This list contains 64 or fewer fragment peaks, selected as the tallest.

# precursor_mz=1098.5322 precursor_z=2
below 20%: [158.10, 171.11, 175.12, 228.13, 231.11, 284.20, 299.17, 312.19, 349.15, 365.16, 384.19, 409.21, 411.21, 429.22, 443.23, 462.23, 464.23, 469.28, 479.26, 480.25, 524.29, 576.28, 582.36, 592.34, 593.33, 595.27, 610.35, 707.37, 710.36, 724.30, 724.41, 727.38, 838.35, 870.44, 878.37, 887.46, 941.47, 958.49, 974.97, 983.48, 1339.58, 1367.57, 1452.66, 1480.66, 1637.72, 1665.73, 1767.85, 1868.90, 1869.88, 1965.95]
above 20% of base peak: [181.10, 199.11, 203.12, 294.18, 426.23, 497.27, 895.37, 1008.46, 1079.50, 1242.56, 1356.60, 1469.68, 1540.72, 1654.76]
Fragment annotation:
175.12  y1 +R
595.27  y4 +M[Oxidation]VC[Propionamide]
838.35  y6 +NE
895.37  y7 +G
1008.46  y8 +L
1079.50  y9 +A
1242.56  y10 +Y
1356.60  y11 +N
1469.68  y12 +I
1540.72  y13 +A
1654.76  y14 +N
1767.85  y15 +I
1868.90  y16 +T
1965.95  y17 +P
983.48  y17 2+
231.11  b2 +MV
429.22  b4 +PT
727.38  b7 +INA
1339.58  y11-NH3
1452.66  y12-NH3
974.97  y17-NH3 2+
411.21  b4-H2O
524.29  b5-H2O
710.36  b7-NH3
203.12  a2
171.11  internal LG
181.10  internal PT-H2O
199.11  internal PT
228.13  internal IN
294.18  internal PTI-H2O
299.17  internal INA
312.19  internal PTI
349.15  internal NYA
426.23  internal PTIN
462.23  internal AINY
497.27  internal PTINA
610.35  internal PTINAI
Best hit: MVPTINAINYALGNEM[Oxidation]VC[Propionamide]R
Posterior probability: 75%
Next best: other 25%

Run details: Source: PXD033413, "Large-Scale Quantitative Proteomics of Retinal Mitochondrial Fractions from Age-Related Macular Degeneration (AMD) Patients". The sample was sourced from Homo sapiens. Recorded for this sample: material: retinal pigment epithelium, organelle-enriched fraction; clinical group: no AMD (Minnesota Grading System stage 1). For digestion, trypsin was used. Instrument of acquisition: Orbitrap Fusion Lumos.